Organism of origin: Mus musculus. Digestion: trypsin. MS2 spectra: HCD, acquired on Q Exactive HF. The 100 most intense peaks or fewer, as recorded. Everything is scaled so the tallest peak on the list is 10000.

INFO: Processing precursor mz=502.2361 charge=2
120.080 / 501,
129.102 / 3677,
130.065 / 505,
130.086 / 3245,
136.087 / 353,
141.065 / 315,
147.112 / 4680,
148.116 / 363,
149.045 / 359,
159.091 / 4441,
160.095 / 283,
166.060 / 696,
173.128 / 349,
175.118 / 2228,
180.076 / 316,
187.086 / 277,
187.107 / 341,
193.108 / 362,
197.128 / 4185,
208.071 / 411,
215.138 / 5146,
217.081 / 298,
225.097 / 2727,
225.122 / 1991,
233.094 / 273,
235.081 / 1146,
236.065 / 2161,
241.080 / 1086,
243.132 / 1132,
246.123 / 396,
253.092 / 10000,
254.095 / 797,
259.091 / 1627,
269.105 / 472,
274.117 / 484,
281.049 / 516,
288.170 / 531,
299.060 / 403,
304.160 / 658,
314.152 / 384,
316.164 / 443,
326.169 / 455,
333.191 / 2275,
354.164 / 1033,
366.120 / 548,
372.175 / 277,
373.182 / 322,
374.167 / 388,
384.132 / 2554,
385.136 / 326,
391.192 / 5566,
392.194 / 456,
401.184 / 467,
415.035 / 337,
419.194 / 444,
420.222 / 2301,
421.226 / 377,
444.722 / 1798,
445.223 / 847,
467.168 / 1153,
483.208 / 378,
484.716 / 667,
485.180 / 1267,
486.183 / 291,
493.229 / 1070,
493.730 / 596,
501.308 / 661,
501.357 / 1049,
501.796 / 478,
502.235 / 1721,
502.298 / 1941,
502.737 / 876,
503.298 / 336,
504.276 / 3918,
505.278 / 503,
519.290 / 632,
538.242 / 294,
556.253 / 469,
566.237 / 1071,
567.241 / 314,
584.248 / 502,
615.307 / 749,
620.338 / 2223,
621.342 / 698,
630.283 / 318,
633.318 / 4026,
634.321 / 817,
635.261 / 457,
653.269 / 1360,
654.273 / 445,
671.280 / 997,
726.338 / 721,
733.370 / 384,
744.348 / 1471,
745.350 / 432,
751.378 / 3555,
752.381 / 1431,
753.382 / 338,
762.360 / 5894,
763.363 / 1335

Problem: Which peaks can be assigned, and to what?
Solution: 147.11 (y1 +K) | 333.19 (y2 +W) | 420.22 (y3 +S) | 519.29 (y4 +V) | 620.34 (y5 +T) | 751.38 (y6 +M) | 444.72 (y7++ +H) | 253.09 (b2 +DH) | 384.13 (b3 +M) | 485.18 (b4 +T) | 584.25 (b5 +V) | 671.28 (b6 +S) | 129.10 (y1-H2O) | 130.09 (y1-NH3) | 316.16 (y2-NH3) | 733.37 (y6-H2O) | 235.08 (b2-H2O) | 366.12 (b3-H2O) | 467.17 (b4-H2O) | 566.24 (b5-H2O) | 653.27 (b6-H2O) | 225.10 (a2) | 556.25 (a5) | 493.23 (parent-H2O++) | 502.24 (parent++) | 187.11 (int VS) | 233.09 (int MT) | 246.12 (int SW-CO) | 269.11 (int HM) | 274.12 (int SW) | 419.19 (int MTVS) | 159.09 (immonium W) | 148.12 (y1 M+1) | 160.10 (immonium W M+1) | 254.10 (b2 M+1) | 385.14 (b3 M+1) | 421.23 (y3 M+1) | 445.22 (y7++ M+1) | 486.18 (b4 M+1) | 493.73 (parent-H2O++ M+1) | 502.74 (parent++ M+1) | 567.24 (b5-H2O M+1) | 621.34 (y5 M+1) | 654.27 (b6-H2O M+1) | 752.38 (y6 M+1) | 753.38 (y6 M+2)

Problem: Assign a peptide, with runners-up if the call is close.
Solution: DHMTVSWK
Certainty: secure
Alternatives: none

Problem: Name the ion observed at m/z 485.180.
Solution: The peak at m/z 485.180 belongs to b4, i.e. the first 4 residues (DHMT), charge 1+.

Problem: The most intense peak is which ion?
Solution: m/z 253.092 is identified as b2, representing the first 2 residues (DH), charge 1+.